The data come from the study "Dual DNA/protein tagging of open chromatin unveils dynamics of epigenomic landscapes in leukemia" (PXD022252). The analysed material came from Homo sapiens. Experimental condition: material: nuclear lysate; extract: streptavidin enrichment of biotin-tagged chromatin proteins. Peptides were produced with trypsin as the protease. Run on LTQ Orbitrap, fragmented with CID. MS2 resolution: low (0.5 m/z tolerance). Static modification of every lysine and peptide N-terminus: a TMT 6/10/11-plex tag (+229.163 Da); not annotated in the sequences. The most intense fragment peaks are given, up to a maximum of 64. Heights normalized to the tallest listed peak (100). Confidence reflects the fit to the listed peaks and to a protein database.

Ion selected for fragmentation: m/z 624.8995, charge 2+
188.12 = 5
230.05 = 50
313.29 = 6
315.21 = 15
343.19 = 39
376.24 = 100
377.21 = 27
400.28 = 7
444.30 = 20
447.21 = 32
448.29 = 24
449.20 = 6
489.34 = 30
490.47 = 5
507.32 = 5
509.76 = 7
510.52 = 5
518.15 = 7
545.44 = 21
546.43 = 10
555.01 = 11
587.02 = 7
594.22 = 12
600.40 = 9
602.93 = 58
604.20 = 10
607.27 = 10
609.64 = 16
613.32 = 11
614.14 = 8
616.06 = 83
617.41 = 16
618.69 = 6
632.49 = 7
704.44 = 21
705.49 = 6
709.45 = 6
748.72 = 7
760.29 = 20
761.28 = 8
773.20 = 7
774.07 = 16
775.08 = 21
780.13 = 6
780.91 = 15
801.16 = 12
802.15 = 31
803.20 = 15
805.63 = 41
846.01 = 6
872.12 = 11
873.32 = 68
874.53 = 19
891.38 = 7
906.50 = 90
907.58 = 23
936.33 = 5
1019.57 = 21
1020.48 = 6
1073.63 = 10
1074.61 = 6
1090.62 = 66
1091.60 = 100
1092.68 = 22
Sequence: LTTSQLK (confident)
Modified residues: only the fixed ones | Formula: C50[13C]8H103N11[15N]2O16 | Monoisotopic mass: 1247.7855 Da | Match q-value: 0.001 | From protein: Coiled-coil domain-containing protein 82 (CCDC82, Q8N4S0) | Organism: Homo sapiens
Interpreted peaks: y1 (376.24), y2 (489.34), y3 (617.41), y4 (704.44), y5 (805.63), y6 (906.50), b1 (343.19), b2 (444.30), b3 (545.44), b4 (632.49), b5 (760.29), y3-17 (600.40), a1 (315.21), p-18^2 (616.06), y1 isotope (377.21), y2 isotope (490.47), y4 isotope (705.49), b5 isotope (761.28), y6 isotope (907.58)